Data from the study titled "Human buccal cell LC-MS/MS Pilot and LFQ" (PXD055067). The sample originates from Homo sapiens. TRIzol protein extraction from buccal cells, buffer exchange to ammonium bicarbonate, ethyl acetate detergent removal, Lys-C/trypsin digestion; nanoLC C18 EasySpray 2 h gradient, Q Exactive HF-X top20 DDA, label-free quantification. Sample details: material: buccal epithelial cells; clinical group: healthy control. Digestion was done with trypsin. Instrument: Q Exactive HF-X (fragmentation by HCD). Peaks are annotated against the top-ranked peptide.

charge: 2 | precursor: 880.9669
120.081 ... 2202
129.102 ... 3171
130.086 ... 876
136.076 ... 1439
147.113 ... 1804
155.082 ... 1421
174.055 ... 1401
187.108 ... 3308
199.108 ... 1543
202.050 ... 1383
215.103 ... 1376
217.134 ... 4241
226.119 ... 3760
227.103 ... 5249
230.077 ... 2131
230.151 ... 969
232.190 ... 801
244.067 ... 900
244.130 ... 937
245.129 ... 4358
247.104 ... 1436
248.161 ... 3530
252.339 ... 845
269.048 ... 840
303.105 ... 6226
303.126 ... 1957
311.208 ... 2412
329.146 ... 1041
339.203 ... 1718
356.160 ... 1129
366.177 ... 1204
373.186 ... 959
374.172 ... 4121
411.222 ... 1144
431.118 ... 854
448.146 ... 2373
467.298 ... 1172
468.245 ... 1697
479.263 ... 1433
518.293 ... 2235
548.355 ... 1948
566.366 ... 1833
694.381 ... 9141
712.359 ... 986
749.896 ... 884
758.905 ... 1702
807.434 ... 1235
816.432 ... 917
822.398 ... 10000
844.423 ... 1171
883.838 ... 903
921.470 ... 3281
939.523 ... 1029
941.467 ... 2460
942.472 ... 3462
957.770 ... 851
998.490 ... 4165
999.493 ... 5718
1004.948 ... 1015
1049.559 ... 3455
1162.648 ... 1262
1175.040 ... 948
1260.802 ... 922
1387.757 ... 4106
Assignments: y1 = 147.113 | y2 = 248.161 | y3 = 411.222 | y4 = 468.245 | y7 = 822.398 | y8 = 921.470 | y9 = 1049.559 | y10 = 1162.648 | y13 = 1387.757 | y13++ = 694.381 | y14++ = 758.905 | y15++ = 807.434 | b2 = 245.129 | b3 = 374.172 | b7 = 712.359 | b9 = 939.523 | y1-H2O = 129.102 | y1-NH3 = 130.086 | y2-H2O = 230.151 | y14-H2O++ = 749.896 | b3-H2O = 356.160 | a2 = 217.134 | internal-PG = 155.082 | internal-PE-CO = 199.108 | internal-PGA = 226.119 | internal-PE = 227.103 | internal-PGAI = 339.203 | internal-PGAIK = 467.298 | internal-PGAIKV = 566.366 | Imm-F = 120.081 | Imm-Y = 136.076
Peptide call: FPEPGAIKVPEQGYTK (99%)
Modified residues: none
Elemental formula: C82H125N19O24
Precursor mass error: +2.7 ppm
Bond coverage: 11 of 15
Residues the ladder does not order: P4-A6, P10-Q12